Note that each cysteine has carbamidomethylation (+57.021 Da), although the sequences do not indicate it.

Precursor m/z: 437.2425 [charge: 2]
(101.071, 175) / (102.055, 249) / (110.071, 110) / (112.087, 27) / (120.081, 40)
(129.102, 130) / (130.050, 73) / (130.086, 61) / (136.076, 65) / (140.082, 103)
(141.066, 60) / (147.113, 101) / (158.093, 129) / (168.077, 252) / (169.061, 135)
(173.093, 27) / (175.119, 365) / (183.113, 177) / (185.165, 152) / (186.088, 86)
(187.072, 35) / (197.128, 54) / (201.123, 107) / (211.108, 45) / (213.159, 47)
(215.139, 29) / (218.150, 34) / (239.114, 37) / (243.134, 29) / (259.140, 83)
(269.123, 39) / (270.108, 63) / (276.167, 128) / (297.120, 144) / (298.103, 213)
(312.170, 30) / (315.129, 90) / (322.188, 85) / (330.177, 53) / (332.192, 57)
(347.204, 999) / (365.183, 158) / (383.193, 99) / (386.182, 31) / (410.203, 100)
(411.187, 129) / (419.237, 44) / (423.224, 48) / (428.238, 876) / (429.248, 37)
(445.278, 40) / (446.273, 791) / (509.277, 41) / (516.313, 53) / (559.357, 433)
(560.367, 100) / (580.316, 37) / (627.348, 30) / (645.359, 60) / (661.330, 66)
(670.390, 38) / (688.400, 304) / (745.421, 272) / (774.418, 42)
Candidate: QGELVATR [confident, 99%]
Modifications: none
Molecular formula: C36H64N12O13
Error: -1.3 ppm
Matched intensity: 74%
Backbone bonds with an ion: 7 of 7
Peak identities: [(175.119, "y1"), (276.167, "y2"), (347.204, "y3"), (446.273, "y4"), (559.357, "y5"), (688.400, "y6"), (745.421, "y7"), (186.088, "b2"), (315.129, "b3"), (259.140, "y2-NH3"), (330.177, "y3-NH3"), (429.248, "y4-NH3"), (670.390, "y6-H2O"), (168.077, "b2-H2O"), (169.061, "b2-NH3"), (297.120, "b3-H2O"), (298.103, "b3-NH3"), (410.203, "b4-H2O"), (411.187, "b4-NH3"), (509.277, "b5-H2O"), (101.071, "a1"), (158.093, "a2"), (428.238, "prec-H2O^2+"), (173.093, "int. AT"), (185.165, "int. LV-CO"), (187.072, "int. GE"), (213.159, "int. LV"), (215.139, "int. EL-CO"), (243.134, "int. EL"), (102.055, "immonium E"), (112.087, "immonium R-NH3")]

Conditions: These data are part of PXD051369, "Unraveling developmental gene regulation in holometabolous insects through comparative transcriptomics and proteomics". The sample was obtained from Bombyx mori. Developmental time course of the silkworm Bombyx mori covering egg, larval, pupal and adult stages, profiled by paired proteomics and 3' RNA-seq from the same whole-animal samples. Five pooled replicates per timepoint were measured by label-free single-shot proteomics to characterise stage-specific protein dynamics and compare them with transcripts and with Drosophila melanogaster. Recorded for this sample: material: whole animal; time: egg, freshly laid (white); stage: egg. Enzyme used for proteolysis: trypsin. How were the spectra acquired? On Orbitrap Exploris 480, using HCD.